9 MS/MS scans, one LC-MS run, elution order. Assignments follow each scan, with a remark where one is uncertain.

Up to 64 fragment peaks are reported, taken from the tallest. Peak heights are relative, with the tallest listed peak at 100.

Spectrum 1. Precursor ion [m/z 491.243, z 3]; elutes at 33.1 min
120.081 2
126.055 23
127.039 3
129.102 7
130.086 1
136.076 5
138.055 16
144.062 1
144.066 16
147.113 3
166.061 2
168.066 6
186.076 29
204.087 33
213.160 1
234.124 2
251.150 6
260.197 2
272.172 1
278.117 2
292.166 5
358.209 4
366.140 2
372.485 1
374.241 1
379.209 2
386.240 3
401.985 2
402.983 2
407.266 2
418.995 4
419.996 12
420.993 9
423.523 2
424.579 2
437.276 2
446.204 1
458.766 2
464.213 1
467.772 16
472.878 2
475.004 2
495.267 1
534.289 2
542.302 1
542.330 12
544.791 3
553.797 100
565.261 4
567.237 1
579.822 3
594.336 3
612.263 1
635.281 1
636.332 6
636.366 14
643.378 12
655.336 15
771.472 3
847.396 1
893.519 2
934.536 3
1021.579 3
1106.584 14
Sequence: GDYKT[Glycan:O-HexNAc1Hex1]PANLK
How sure: 0.90
Calculated mass: 1470.7090 Da
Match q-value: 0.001
Stretches of unproven order: G1-D2, P6-A7
Identified fragments:
| m/z | ion |
|---|---|
| 129.10 | y1-H2O |
| 130.09 | y1-NH3 |
| 136.08 | Imm-Y |
| 138.06 | HexNAc fragment oxonium |
| 144.07 | HexNAc fragment oxonium |
| 147.11 | y1 |
| 168.07 | HexNAc-2H2O oxonium |
| 186.08 | HexNAc-H2O oxonium |
| 204.09 | HexNAc oxonium |
| 260.20 | y2 |
| 292.17 | int YK |
| 366.14 | HexHexNAc oxonium |
| 374.24 | y3 |
| 386.24 | y7 2+ |
| 446.20 | b4-H2O |
| 458.77 | y8-H2O 2+ |
| 464.21 | b4 |
| 467.77 | y8 2+ |
| 542.33 | y5 |
| 553.80 | Y0 2+ |
| 565.26 | b5 |
| 643.38 | y6 |
| 655.34 | Y1 2+ |
| 771.47 | y7 |
| 847.40 | b8 |
| 934.54 | y8 |
| 1106.58 | Y0 |

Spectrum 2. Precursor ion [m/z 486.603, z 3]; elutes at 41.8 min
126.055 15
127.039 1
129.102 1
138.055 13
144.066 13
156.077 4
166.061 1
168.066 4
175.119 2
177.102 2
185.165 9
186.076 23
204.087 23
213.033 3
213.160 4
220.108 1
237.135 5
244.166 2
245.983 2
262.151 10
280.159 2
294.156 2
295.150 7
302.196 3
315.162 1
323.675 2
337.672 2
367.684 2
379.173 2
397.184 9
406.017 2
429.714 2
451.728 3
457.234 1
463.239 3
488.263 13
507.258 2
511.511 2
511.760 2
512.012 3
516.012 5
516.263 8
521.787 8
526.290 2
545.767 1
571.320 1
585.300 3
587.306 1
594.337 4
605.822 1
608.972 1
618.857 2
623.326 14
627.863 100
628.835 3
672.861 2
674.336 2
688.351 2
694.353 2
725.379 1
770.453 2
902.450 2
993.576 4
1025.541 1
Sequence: LVSTLRPPESR with O-linked sugar of composition HexNAc1 (+203.079 Da) (unlocalised)
How sure: 0.90
Identified fragments:
| m/z | ion |
|---|---|
| 138.06 | HexNAc fragment oxonium |
| 144.07 | HexNAc fragment oxonium |
| 168.07 | HexNAc-2H2O oxonium |
| 175.12 | y1 |
| 185.17 | a2 |
| 186.08 | HexNAc-H2O oxonium |
| 204.09 | HexNAc oxonium |
| 213.16 | b2 |
| 262.15 | y2 |
| 521.79 | y9 2+ |
| 571.32 | y10 2+ |
| 585.30 | y5 |
| 627.86 | Y0 2+ |
| 993.58 | b9 |
| 1025.54 | y9-NH3 |

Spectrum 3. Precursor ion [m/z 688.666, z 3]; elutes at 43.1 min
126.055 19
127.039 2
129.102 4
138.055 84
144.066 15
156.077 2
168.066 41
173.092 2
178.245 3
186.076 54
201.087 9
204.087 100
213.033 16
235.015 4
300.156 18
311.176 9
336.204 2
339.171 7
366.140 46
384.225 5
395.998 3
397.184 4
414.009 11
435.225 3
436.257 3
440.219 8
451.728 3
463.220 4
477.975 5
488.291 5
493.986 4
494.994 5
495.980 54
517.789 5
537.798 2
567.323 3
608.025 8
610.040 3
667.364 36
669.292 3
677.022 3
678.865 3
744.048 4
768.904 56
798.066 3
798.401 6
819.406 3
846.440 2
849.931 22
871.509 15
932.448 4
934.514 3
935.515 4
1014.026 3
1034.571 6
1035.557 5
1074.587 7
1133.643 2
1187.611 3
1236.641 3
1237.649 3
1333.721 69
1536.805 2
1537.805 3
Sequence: AEVYPS[Glycan:O-HexNAc2Hex2]AKPMIK
How sure: 0.90
Calculated mass: 2062.9756 Da
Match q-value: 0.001
Stretches of unproven order: A1-E2, P5-K8, P9-I11
Identified fragments:
| m/z | ion |
|---|---|
| 129.10 | y1-H2O |
| 138.06 | HexNAc fragment oxonium |
| 144.07 | HexNAc fragment oxonium |
| 168.07 | HexNAc-2H2O oxonium |
| 173.09 | a2 |
| 186.08 | HexNAc-H2O oxonium |
| 201.09 | b2 |
| 204.09 | HexNAc oxonium |
| 300.16 | b3 |
| 366.14 | HexHexNAc oxonium |
| 384.23 | int PSAK |
| 435.23 | a4 |
| 436.26 | y8 2+ |
| 463.22 | b4 |
| 488.29 | y4 |
| 517.79 | y9 2+ |
| 567.32 | y10 2+ |
| 667.36 | Y0 2+ |
| 768.90 | Y1 2+ |
| 846.44 | b8 |
| 871.51 | y8 |
| 1034.57 | y9 |
| 1133.64 | y10 |
| 1187.61 | b11 |
| 1333.72 | Y0 |
| 1536.81 | Y1 |
| 1537.81 | Y1 13C |

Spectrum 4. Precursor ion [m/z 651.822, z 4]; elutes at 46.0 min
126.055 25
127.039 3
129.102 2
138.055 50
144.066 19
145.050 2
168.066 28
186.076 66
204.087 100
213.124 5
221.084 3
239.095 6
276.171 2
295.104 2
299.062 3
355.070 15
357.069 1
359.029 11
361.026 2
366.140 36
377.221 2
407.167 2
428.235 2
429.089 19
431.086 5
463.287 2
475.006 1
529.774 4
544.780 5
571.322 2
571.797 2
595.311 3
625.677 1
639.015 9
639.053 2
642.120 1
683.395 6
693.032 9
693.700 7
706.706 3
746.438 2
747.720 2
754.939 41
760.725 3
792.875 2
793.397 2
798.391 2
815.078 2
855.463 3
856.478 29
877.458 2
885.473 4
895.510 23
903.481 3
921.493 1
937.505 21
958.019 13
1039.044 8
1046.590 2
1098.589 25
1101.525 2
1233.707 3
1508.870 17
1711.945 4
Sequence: not identified

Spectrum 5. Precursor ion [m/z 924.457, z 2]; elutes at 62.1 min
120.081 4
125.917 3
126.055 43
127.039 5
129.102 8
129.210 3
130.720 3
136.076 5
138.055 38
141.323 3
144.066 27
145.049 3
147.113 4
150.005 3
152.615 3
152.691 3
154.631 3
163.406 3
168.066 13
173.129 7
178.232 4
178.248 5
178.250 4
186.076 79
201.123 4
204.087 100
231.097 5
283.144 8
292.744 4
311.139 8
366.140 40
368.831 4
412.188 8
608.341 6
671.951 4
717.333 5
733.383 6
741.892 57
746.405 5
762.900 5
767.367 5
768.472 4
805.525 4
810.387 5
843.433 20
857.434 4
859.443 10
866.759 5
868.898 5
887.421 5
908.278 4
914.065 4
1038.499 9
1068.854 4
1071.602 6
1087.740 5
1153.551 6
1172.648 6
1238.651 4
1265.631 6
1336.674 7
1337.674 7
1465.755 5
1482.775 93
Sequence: FYT[Glycan:O-HexNAc1Hex1]VINHYNLAK
How sure: 0.90
Calculated mass: 1846.8989 Da
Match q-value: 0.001
Stretches of unproven order: F1-Y2, V4-I5, N6-H7, N9-L10
Identified fragments:
| m/z | ion |
|---|---|
| 120.08 | Imm-F |
| 129.10 | y1-H2O |
| 136.08 | Imm-Y |
| 138.06 | HexNAc fragment oxonium |
| 144.07 | HexNAc fragment oxonium |
| 147.11 | y1 |
| 168.07 | HexNAc-2H2O oxonium |
| 186.08 | HexNAc-H2O oxonium |
| 201.12 | y2-NH3 |
| 204.09 | HexNAc oxonium |
| 283.14 | a2 |
| 311.14 | b2 |
| 366.14 | HexHexNAc oxonium |
| 412.19 | b3 |
| 608.34 | y5 |
| 741.89 | Y0 2+ |
| 843.43 | Y1 2+ |
| 857.43 | b7-H2O |
| 859.44 | y7 |
| 1038.50 | b8 |
| 1071.60 | y9 |
| 1172.65 | y10 |
| 1265.63 | b10 |
| 1336.67 | b11 |
| 1337.67 | b11 13C |
| 1482.78 | Y0 |

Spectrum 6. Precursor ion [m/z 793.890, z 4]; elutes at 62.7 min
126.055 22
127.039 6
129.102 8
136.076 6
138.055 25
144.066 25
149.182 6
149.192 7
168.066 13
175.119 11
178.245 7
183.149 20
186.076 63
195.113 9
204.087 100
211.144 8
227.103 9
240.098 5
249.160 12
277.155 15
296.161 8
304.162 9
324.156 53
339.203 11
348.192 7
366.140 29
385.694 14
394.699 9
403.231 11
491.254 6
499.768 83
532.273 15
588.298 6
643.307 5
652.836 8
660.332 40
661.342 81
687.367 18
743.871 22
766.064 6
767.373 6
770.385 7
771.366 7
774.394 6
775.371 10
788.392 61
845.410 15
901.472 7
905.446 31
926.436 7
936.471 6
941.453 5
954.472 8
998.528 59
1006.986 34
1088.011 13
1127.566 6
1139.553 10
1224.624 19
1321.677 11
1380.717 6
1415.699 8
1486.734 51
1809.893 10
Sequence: LYAPT[Glycan:O-HexNAc1Hex1]HKEAEFQAPPEPIQQEVER
How sure: 0.90
Calculated mass: 3171.5248 Da
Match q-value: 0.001
Stretches of unproven order: L1-Y2, P4-Q12
Identified fragments:
| m/z | ion |
|---|---|
| 136.08 | Imm-Y |
| 138.06 | HexNAc fragment oxonium |
| 144.07 | HexNAc fragment oxonium |
| 168.07 | HexNAc-2H2O oxonium |
| 175.12 | y1 |
| 183.15 | int PI-CO |
| 186.08 | HexNAc-H2O oxonium |
| 195.11 | int PP |
| 204.09 | HexNAc oxonium |
| 211.14 | int PI |
| 227.10 | int PE |
| 249.16 | a2 |
| 277.16 | b2 |
| 304.16 | y2 |
| 324.16 | int PPE |
| 339.20 | int PIQ |
| 348.19 | b3 |
| 366.14 | HexHexNAc oxonium |
| 385.69 | y6-H2O 2+ |
| 394.70 | y6 2+ |
| 403.23 | y3 |
| 491.25 | y8-NH3 2+ |
| 499.77 | y8 2+ |
| 532.27 | y4 |
| 643.31 | y5-NH3 |
| 660.33 | y5 |
| 661.34 | y11 2+ |
| 743.87 | b13 2+ |
| 770.39 | y6-H2O |
| 771.37 | y6-NH3 |
| 788.39 | y6 |
| 901.47 | y7 |
| 905.45 | b16 2+ |
| 936.47 | Y0 3+ |
| 998.53 | y8 |
| 1127.57 | y9 |
| 1224.62 | y10 |
| 1321.68 | y11 |
| 1415.70 | b12 |
| 1486.73 | b13 |
| 1809.89 | b16 |

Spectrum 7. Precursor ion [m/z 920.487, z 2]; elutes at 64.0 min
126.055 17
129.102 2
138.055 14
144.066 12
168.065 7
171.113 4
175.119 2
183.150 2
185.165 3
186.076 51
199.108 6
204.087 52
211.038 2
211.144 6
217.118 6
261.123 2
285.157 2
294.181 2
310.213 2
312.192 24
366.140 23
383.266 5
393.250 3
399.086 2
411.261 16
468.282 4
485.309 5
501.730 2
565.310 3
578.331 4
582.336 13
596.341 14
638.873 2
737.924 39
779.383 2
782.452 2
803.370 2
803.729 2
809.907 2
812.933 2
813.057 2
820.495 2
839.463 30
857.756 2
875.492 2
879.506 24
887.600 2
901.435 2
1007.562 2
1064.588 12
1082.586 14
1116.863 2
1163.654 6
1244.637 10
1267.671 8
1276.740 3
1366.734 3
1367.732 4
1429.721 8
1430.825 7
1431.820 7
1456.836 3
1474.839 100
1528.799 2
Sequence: TPIVGQPSIPGGPVR with O-linked sugar of composition HexNAc1Hex1 (+365.132 Da); the site is not settled
How sure: 0.90
Identified fragments:
| m/z | ion |
|---|---|
| 138.06 | HexNAc fragment oxonium |
| 144.07 | HexNAc fragment oxonium |
| 168.07 | HexNAc-2H2O oxonium |
| 171.11 | a2 |
| 175.12 | y1 |
| 183.15 | int PI-CO |
| 186.08 | HexNAc-H2O oxonium |
| 199.11 | b2 |
| 204.09 | HexNAc oxonium |
| 211.14 | int PI |
| 285.16 | int VGQ |
| 294.18 | b3-H2O |
| 310.21 | int PIV |
| 312.19 | b3 |
| 366.14 | HexHexNAc oxonium |
| 383.27 | a4 |
| 393.25 | b4-H2O |
| 411.26 | b4 |
| 468.28 | b5 |
| 565.31 | y6-NH3 |
| 578.33 | b6-H2O |
| 582.34 | y6 |
| 596.34 | b6 |
| 638.87 | y13 2+ |
| 737.92 | Y0 2+ |
| 782.45 | y8 |
| 839.46 | Y1 2+ |
| 875.49 | b9-H2O |
| 879.51 | y9 |
| 1007.56 | y10 |
| 1064.59 | y11 |
| 1163.65 | y12 |
| 1276.74 | y13 |
| 1474.84 | Y0 |

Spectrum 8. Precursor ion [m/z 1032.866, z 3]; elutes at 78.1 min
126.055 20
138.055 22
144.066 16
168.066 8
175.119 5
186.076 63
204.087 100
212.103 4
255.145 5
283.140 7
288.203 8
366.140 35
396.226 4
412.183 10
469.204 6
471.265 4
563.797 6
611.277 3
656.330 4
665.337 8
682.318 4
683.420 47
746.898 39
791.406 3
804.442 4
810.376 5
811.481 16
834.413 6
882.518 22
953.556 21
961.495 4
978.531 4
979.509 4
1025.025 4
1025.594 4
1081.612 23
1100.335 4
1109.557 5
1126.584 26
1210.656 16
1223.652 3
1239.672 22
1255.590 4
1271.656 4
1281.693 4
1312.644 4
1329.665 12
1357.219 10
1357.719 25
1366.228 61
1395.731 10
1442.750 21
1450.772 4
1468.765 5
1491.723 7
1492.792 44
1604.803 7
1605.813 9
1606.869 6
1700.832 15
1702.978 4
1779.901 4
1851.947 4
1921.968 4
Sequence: QVS[Glycan:O-HexNAc1Hex1]RDLGLAADLPGGAEGAAAQPQAVLR
How sure: 0.90
Calculated mass: 3095.5735 Da
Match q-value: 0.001
Stretches of unproven order: Q1-R4, D5-D11, G18-A19, P23-V26
Identified fragments:
| m/z | ion |
|---|---|
| 138.06 | HexNAc fragment oxonium |
| 144.07 | HexNAc fragment oxonium |
| 168.07 | HexNAc-2H2O oxonium |
| 175.12 | y1 |
| 186.08 | HexNAc-H2O oxonium |
| 204.09 | HexNAc oxonium |
| 212.10 | int PGG |
| 283.14 | int PGGA |
| 288.20 | y2 |
| 366.14 | HexHexNAc oxonium |
| 396.23 | int PQAV |
| 412.18 | int PGGAE |
| 469.20 | int PGGAEG |
| 471.27 | b4 |
| 563.80 | b11 2+ |
| 683.42 | y6 |
| 746.90 | y16 2+ |
| 811.48 | y7 |
| 882.52 | y8 |
| 953.56 | y9 |
| 1025.03 | b22 2+ |
| 1081.61 | y11 |
| 1109.56 | b11-NH3 |
| 1126.58 | b11 |
| 1210.66 | y12 |
| 1239.67 | b12 |
| 1281.69 | y13 |
| 1366.23 | Y0 2+ |
| 1395.73 | y15 |
| 1450.77 | b15 |
| 1492.79 | y16 |

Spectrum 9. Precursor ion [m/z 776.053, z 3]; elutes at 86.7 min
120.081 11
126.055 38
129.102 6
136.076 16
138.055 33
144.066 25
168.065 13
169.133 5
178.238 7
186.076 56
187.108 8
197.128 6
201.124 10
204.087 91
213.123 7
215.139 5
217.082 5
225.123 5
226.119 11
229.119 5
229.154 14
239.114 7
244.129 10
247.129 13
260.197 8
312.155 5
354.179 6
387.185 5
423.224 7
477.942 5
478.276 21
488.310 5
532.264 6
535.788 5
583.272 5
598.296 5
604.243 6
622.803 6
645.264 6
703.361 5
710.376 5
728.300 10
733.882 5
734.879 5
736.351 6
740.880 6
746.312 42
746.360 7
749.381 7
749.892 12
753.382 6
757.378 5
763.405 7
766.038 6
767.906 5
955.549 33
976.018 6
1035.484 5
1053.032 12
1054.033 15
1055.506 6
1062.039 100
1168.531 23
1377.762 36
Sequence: not identified

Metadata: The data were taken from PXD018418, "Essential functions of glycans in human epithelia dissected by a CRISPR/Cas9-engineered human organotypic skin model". The specimen is from Homo sapiens. Cell lysis in RapiGest, reduction/alkylation, trypsin/chymotrypsin/Glu-C digestion, C18 cleanup, neuraminidase, Jacalin LWAC enrichment of O-GalNAc glycopeptides, high-pH reversed-phase fractionation; Orbitrap Fusion Lumos with ETD/HCD. Sample conditions: run type: fraction series; strain: N/TERT-1 keratinocytes; material: cells; medium: Keratinocyte Serum-free Medium; extract: Jacalin LWAC O-GalNAc glycopeptide enrichment after neuraminidase; fraction: high pH fraction 3. Protein digestion was performed with trypsin. The data come from Orbitrap Fusion Lumos.